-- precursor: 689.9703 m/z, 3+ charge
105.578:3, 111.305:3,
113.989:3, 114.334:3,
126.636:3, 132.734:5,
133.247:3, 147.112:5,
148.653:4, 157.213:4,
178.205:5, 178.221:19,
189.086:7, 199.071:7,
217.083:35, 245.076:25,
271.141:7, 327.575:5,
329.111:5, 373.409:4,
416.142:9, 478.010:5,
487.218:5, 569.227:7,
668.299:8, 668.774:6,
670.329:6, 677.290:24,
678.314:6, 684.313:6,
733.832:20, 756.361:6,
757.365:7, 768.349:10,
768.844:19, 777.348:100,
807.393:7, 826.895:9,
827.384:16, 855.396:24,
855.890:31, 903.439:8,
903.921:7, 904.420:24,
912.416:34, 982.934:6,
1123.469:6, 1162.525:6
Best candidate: DENGVSLTENSDHTEHQR 99%
Modifications: none
Elemental formula: C81H126N28O36
Mass error: +0.1 ppm
Explained intensity: 68%
Order not shown by the fragments: D1-E2, T8-E9, N10-D12, T14-R18
Explained peaks: a2 217.083, b2 245.076, internal NGV 271.141, b4 416.142, y11-H2O++ 668.299, y11-NH3++ 668.774, y5 670.329, y11++ 677.290, y12++ 733.832, y13-H2O++ 768.349, y13-NH3++ 768.844, y13++ 777.348, y6 807.393, y14++ 826.895, y14++ iso1 827.384, y15++ 855.396, y15++ iso1 855.890, y16++ 912.416, y9 1123.469

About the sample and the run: The sample: run type: standard; material: synthetic tryptic peptide pool. Precursors were fragmented using HCD; instrument: Orbitrap Fusion ETD. Origin: chemical peptide synthesis.